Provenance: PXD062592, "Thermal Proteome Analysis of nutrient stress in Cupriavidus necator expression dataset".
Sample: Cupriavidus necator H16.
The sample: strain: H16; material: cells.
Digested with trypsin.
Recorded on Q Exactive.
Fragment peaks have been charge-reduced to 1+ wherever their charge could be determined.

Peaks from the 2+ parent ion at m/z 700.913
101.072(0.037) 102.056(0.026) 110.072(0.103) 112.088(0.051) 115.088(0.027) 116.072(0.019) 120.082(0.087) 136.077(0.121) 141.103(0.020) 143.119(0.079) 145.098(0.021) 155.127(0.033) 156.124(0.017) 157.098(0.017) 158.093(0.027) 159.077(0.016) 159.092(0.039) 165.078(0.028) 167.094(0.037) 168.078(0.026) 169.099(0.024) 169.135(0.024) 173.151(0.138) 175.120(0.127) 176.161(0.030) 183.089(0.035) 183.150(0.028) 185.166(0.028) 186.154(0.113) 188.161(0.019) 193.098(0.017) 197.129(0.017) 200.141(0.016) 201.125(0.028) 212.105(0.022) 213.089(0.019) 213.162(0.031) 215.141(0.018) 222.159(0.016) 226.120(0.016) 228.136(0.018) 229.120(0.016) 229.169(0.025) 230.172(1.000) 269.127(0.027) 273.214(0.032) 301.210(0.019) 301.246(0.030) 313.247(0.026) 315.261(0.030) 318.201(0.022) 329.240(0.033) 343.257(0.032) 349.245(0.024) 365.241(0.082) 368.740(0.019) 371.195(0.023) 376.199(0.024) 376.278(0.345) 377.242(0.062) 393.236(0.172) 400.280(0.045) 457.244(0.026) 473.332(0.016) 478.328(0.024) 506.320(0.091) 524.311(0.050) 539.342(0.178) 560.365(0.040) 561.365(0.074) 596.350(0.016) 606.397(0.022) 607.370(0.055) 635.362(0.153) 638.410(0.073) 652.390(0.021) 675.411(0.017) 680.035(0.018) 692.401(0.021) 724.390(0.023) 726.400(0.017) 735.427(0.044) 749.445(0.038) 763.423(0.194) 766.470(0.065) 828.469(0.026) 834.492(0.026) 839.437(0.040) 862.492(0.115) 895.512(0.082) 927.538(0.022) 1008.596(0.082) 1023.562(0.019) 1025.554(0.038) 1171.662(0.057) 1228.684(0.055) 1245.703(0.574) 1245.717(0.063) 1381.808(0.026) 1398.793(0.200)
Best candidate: (tmt)-YLEQVYK(tmt)
Confidence: 0.99
Not ruled out: none
Intensity explained: 48%
Bond coverage: 6 of 6
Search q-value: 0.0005
From protein: Conserved hypothetical membrane protein (H16_B2071, Q0JZH1)
Protein positions: 1233-1239
Organism: Cupriavidus necator
Observed mass: 1399.811 Da
Residues the ladder does not order: none
Fragment annotation:
- 376.278: y1
- 539.342: y2
- 638.410: y3
- 766.470: y4
- 895.512: y5
- 1008.596: y6
- 393.236: b1
- 506.320: b2
- 635.362: b3
- 763.423: b4
- 862.492: b5
- 1025.554: b6
- 749.445: y4-NH3
- 365.241: a1
- 478.328: a2
- 607.370: a3
- 735.427: a4
- 834.492: a5
- 692.401: precursor-NH3++
- 371.195: internal LEQ
- 101.072: Imm-Q
- 102.056: Imm-E
- 136.077: Imm-Y
- 230.172: tag ion